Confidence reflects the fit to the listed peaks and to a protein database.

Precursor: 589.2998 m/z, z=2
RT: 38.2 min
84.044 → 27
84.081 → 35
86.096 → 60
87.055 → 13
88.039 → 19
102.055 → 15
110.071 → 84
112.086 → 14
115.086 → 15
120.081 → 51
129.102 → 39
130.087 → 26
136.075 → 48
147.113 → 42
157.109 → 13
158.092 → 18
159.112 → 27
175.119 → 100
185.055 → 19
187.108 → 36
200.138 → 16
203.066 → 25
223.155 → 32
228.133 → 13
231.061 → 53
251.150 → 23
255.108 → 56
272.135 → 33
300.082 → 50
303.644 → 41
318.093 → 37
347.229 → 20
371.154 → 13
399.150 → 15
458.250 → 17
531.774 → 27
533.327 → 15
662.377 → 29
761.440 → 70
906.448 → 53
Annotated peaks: [(147.113, "y1 +K"), (347.229, "y3 +SL"), (533.327, "y4 +K(+58.01)"), (662.377, "y5 +E"), (761.440, "y6 +V"), (231.061, "b2 +DD"), (318.093, "b3 +S"), (129.102, "y1-18"), (130.087, "y1-17"), (300.082, "b3-18"), (399.150, "b4-18"), (88.039, "a1"), (203.066, "a2"), (84.044, "immonium E-18"), (84.081, "immonium K-17"), (86.096, "immonium L/I"), (102.055, "immonium E")]
Best candidate: DDSVVEK(+58.01)SLK [0.75]
Measured neutral mass: 1176.585 Da

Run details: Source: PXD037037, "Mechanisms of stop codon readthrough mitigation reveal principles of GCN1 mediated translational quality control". Species listed for the study: Caenorhabditis elegans and Homo sapiens. The digestion used trypsin. Fragmentation by HCD; spectra measured on Q Exactive HF.